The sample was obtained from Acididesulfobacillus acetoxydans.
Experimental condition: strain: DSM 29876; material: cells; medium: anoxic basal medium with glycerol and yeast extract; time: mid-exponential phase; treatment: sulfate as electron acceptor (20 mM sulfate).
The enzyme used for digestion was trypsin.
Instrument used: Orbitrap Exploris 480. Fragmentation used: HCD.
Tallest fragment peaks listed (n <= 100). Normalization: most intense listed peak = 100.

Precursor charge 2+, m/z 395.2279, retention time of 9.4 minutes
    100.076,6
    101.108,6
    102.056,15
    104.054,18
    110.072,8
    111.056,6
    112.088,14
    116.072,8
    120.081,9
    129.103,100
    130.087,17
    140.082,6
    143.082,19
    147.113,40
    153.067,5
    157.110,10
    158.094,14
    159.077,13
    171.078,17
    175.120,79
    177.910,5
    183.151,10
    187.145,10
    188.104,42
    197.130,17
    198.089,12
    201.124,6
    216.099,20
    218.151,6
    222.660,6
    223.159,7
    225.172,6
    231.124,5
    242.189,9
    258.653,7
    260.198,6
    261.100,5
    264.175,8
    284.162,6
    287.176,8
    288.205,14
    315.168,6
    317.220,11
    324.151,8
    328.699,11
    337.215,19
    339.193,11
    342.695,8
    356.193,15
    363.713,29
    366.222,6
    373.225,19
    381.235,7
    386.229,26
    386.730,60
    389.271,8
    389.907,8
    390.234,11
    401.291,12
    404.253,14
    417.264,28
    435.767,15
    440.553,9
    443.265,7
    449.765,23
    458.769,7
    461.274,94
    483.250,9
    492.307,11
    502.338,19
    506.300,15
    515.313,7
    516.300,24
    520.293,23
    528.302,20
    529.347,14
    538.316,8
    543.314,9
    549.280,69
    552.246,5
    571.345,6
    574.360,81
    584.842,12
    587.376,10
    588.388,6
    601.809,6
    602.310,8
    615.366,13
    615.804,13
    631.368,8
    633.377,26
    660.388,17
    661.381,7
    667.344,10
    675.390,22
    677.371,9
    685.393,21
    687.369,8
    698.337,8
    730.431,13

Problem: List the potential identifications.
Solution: NTLGSGLK (99%)

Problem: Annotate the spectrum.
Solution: 101.108 (imm K), 129.103 (y1-H2O), 130.087 (y1-NH3), 147.113 (y1), 188.104 (a2), 198.089 (b2-H2O), 216.099 (b2), 242.189 (y2-H2O), 260.198 (y2), 315.168 (internal LGSG), 317.220 (y3), 404.253 (y4), 443.265 (y5-H2O), 461.274 (y5), 574.360 (y6)

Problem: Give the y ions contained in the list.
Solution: y1, y2, y3, y4, y5 and y6.